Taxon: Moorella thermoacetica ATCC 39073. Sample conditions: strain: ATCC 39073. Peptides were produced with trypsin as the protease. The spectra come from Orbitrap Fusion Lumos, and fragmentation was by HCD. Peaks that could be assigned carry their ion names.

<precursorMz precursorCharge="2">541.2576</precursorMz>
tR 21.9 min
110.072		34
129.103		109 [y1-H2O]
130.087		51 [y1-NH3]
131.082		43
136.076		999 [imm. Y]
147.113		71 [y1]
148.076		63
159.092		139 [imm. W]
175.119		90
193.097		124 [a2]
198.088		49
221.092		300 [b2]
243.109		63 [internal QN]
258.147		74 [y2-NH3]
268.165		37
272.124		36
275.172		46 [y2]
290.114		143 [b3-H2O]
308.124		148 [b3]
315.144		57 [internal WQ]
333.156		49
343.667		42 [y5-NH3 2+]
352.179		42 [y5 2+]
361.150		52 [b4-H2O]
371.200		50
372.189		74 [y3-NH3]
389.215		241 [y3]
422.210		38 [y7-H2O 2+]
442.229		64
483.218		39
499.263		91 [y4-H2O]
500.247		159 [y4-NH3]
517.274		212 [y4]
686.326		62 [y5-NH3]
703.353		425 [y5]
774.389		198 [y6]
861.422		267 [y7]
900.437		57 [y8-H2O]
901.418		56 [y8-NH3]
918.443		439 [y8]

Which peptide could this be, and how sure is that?
YGSAWQNQK
Confidence: 99%

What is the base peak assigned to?
m/z 136.076 corresponds to imm. Y, i.e. the immonium ion of tyrosine.